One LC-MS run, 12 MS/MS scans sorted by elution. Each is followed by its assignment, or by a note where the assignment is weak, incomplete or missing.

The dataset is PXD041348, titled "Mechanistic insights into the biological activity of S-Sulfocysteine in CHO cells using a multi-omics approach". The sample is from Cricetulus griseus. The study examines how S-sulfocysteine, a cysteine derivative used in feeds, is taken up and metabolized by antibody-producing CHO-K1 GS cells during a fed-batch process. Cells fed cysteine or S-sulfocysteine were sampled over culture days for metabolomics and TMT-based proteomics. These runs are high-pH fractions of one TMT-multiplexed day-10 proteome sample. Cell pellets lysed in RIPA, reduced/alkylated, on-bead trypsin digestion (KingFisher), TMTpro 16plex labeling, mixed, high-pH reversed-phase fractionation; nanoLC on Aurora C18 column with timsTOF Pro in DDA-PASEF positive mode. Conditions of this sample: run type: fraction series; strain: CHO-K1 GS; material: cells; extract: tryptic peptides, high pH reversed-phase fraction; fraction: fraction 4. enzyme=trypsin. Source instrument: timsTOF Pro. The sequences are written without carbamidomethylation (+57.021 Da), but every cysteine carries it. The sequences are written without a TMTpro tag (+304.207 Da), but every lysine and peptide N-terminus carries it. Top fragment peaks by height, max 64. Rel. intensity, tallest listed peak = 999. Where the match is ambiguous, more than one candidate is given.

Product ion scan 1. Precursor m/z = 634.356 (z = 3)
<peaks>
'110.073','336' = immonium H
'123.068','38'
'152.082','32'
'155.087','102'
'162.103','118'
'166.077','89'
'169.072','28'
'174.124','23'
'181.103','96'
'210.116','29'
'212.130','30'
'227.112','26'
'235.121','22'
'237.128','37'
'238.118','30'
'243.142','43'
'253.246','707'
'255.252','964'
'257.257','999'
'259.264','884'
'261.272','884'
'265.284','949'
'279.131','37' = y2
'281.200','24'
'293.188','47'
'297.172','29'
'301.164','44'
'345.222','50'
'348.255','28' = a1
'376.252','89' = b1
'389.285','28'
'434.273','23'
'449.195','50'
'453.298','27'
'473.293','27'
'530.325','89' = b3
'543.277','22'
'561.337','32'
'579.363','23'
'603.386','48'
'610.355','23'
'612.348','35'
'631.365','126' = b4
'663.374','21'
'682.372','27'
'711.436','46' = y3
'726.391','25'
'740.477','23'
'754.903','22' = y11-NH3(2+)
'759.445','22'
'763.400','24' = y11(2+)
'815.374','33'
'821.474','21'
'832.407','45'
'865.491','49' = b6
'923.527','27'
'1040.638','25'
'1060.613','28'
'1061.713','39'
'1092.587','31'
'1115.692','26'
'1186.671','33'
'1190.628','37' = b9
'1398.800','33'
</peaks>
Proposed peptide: APGTPHSHTKPY
Chance of being right: 60%

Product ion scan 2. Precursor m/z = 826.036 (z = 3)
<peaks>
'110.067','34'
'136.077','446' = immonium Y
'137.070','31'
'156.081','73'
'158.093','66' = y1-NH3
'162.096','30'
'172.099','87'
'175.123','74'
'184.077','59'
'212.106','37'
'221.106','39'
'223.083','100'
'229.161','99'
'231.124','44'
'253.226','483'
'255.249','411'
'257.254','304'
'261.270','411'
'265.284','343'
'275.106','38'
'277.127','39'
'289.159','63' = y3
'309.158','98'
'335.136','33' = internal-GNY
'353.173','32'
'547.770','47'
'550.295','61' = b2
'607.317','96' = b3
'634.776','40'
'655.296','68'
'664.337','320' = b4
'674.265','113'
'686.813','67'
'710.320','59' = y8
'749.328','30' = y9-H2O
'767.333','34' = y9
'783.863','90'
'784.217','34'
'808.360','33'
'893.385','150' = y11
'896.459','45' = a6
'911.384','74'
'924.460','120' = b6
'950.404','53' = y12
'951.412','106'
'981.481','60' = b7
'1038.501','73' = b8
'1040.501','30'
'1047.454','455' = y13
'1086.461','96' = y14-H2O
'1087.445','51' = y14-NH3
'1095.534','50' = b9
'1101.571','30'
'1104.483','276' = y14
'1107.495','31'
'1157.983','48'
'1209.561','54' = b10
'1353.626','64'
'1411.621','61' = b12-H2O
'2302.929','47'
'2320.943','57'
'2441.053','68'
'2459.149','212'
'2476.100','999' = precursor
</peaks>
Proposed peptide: NMGGPYGGGNYGPGGS(-18.01)GGSGGYGGR
Chance of being right: 85%
Molecular formula: C98[13C]7H151N31[15N]2O35S; Theoretical neutral mass: 2475.0947 Da; Matched intensity: 48%; Bonds covered: 15 of 24

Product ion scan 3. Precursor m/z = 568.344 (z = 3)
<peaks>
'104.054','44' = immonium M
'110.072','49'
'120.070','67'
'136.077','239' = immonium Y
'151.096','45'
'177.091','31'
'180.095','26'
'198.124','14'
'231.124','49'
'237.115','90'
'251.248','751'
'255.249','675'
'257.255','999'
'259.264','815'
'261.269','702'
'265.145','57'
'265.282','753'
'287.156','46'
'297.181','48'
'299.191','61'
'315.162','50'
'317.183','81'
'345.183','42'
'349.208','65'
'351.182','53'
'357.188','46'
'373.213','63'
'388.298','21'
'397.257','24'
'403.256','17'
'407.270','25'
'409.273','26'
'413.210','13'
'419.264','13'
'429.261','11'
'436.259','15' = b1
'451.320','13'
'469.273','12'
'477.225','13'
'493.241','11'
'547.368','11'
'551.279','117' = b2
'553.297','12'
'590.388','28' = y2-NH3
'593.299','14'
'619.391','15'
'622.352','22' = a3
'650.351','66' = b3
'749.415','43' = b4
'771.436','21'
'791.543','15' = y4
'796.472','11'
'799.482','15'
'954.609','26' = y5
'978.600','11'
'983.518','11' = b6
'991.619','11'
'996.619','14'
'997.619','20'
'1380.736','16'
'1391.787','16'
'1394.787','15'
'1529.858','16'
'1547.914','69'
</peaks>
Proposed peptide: MDVVYALKR
Chance of being right: 75%

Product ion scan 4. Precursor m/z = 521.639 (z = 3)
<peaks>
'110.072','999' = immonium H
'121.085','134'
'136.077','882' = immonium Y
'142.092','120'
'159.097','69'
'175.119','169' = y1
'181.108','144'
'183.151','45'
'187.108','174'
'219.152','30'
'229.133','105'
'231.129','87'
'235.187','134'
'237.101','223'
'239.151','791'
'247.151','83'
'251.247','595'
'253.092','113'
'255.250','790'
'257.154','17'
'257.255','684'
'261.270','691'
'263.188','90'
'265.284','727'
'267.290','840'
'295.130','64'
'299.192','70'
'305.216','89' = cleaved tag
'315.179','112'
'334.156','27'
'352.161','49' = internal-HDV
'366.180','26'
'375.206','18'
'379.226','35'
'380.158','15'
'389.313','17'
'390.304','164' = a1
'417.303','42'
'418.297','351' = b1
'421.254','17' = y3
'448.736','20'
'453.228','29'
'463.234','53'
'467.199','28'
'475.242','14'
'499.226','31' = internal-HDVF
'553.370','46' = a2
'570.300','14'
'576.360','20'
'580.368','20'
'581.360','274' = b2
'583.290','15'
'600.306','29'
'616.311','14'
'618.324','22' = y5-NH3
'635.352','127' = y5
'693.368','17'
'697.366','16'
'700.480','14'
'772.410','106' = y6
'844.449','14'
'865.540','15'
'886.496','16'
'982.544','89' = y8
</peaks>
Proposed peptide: IYPLHDVFVR
Chance of being right: 65%

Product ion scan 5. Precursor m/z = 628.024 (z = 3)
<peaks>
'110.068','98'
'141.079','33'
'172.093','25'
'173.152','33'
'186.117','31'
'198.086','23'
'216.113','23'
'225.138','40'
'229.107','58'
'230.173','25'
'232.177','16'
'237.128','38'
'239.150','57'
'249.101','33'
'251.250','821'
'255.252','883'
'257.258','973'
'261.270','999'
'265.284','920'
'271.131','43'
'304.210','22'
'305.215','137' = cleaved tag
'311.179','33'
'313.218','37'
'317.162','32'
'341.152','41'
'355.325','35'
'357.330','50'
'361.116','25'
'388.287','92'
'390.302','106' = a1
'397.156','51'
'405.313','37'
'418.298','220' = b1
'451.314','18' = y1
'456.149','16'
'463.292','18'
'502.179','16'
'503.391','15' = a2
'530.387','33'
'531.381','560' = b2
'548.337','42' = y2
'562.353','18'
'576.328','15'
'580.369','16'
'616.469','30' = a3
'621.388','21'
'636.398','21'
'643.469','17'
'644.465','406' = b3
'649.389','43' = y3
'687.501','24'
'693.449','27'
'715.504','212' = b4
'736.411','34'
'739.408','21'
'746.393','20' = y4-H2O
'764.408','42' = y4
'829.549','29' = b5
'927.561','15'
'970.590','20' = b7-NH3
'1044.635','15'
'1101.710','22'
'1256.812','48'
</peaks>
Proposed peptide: ILIANTGMDTD(-18.01)K
Chance of being right: 75%
Competing matches: ILIANTGMDT(-18.01)DK (confidence 15%)
The peaks do not settle the modification site.
Protein: T-complex protein 1 subunit beta (Cct2, G3HZ42); Organism: Cricetulus griseus

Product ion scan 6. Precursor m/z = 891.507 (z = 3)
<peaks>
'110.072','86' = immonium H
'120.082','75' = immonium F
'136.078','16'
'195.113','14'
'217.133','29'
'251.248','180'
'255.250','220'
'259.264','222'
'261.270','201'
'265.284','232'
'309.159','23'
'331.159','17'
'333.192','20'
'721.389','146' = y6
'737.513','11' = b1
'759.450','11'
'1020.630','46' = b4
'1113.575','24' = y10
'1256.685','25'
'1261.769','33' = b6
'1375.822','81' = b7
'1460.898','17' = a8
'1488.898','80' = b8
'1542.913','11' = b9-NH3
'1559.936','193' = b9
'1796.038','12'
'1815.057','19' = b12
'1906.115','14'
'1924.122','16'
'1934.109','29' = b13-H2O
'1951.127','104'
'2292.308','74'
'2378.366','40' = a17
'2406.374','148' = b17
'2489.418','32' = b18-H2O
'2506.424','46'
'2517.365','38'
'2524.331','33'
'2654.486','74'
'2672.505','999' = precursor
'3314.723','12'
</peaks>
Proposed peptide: KPADLQNLAPGTHPPFITF
Chance of being right: 99%
Molecular formula: C113[13C]14H196N26[15N]4O32; Theoretical neutral mass: 2671.4983 Da; Matched intensity: 56%; Bonds covered: 9 of 18; Specificity: one end was not made by the enzyme

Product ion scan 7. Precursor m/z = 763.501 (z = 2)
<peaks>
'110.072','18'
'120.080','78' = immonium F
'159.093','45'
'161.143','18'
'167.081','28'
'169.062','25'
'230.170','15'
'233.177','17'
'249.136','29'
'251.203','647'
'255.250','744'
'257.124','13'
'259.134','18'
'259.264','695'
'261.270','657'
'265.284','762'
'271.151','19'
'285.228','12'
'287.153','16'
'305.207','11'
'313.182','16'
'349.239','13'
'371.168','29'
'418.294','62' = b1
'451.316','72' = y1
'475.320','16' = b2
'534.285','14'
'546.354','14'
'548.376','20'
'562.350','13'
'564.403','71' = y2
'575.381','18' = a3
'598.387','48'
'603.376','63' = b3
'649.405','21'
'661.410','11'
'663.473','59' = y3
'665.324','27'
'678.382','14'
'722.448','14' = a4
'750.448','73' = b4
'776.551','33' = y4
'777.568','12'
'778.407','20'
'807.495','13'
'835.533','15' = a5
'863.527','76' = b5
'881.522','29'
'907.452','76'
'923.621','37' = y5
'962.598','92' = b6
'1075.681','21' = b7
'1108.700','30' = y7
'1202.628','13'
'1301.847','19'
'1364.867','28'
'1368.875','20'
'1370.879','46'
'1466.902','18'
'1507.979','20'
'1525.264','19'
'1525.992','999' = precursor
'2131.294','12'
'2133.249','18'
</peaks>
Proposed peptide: LGQFLVLK
Chance of being right: 90%
Molecular formula: C61[13C]14H126N12[15N]4O16; Theoretical neutral mass: 1524.9889 Da; Matched intensity: 29%; Bonds covered: 7 of 7; Specificity: one end was not made by the enzyme

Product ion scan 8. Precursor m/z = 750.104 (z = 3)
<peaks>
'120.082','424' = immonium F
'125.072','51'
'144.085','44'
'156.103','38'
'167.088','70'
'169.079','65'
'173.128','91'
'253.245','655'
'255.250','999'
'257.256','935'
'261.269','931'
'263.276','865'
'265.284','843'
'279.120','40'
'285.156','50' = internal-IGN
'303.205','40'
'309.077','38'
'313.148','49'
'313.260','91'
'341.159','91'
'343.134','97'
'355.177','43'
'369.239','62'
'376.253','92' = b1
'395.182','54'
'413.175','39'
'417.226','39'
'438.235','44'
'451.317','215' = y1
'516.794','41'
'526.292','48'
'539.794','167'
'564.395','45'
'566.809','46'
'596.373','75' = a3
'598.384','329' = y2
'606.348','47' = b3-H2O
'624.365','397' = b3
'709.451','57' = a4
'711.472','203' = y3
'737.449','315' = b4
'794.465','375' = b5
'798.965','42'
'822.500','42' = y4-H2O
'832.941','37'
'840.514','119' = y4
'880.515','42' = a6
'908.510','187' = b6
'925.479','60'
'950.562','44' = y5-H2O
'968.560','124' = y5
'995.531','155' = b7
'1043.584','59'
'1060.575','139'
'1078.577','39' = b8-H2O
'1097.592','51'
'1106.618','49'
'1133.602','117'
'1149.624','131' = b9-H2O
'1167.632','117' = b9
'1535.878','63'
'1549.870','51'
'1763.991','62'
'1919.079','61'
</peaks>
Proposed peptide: ATFIGNSTAIQELFK
Chance of being right: 99%
Molecular formula: C91[13C]14H168N20[15N]4O29; Theoretical neutral mass: 2247.2760 Da; Matched intensity: 32%; Bonds covered: 12 of 14; Specificity: one end was not made by the enzyme

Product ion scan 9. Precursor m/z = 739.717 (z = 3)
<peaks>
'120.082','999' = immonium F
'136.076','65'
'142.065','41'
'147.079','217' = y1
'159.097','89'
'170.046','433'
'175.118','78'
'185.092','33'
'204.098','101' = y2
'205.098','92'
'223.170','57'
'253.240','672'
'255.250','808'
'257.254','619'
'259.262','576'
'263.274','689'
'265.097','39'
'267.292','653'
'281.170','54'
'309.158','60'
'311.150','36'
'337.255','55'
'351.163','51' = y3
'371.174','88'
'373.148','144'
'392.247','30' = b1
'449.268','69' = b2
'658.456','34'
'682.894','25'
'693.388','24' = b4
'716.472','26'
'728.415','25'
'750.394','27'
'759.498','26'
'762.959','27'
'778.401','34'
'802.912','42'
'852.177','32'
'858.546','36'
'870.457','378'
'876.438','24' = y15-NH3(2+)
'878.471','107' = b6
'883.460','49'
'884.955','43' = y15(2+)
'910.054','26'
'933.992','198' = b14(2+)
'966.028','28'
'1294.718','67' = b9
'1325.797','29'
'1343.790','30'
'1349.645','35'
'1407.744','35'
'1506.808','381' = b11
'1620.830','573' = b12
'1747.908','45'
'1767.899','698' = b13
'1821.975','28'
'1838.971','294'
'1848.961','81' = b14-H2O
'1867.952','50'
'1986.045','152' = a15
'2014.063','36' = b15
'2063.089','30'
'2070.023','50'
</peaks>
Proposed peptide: SGPFGQIFRPDNFVFGQ
Chance of being right: 99%
Molecular formula: C98[13C]7H150N24[15N]2O27; Theoretical neutral mass: 2216.1339 Da; Matched intensity: 36%; Bonds covered: 11 of 16; Specificity: one end was not made by the enzyme

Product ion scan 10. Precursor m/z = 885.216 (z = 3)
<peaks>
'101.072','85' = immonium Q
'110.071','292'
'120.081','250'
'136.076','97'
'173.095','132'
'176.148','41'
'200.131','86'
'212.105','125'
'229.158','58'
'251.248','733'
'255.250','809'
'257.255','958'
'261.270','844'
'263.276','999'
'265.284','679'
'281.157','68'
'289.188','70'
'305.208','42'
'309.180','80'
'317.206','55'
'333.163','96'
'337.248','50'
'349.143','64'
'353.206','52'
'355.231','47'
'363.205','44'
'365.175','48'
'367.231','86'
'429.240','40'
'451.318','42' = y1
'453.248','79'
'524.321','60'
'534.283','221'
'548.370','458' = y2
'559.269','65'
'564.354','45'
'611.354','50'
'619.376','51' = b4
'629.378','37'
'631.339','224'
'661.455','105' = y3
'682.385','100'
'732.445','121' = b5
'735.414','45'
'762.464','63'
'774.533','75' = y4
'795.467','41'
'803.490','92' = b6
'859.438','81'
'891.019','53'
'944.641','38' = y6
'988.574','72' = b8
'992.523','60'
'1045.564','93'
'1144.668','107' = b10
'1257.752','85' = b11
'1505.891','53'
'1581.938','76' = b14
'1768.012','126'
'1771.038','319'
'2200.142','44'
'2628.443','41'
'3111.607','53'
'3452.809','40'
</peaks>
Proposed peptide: GGVTIAQGGVLPNIQAVLLPK
Chance of being right: 90%
Molecular formula: C109[13C]14H211N27[15N]4O32; Theoretical neutral mass: 2652.6188 Da; Matched intensity: 14%; Bonds covered: 12 of 20; Specificity: one end was not made by the enzyme

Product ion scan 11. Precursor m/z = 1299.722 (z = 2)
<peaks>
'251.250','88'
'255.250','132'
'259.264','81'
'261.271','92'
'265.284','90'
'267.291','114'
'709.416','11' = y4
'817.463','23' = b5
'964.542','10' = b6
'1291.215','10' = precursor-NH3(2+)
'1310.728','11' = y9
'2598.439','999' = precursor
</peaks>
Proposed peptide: NLGLDFPNLPYLLDGSNK
Chance of being right: 60%

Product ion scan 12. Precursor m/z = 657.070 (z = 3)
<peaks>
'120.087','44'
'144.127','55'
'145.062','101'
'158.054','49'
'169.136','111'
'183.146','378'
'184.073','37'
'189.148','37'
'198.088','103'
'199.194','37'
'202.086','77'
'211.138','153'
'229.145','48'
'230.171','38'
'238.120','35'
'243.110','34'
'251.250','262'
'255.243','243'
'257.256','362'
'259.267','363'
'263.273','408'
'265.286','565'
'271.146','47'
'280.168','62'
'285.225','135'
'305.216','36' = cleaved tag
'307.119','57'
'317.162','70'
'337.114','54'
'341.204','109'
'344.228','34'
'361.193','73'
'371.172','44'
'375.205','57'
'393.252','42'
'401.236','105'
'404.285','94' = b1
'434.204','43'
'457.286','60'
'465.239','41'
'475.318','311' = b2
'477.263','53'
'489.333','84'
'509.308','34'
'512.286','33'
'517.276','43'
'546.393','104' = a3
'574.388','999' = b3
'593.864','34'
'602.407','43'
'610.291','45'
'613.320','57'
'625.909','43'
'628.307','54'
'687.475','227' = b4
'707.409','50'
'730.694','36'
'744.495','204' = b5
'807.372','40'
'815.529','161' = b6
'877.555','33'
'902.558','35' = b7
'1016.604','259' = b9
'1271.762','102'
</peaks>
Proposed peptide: VAVLGASGGIGQPLSLLL
Chance of being right: 85%
Molecular formula: C84[13C]7H158N20[15N]2O25; Theoretical neutral mass: 1968.1944 Da; Matched intensity: 31%; Bonds covered: 8 of 17; Specificity: one end was not made by the enzyme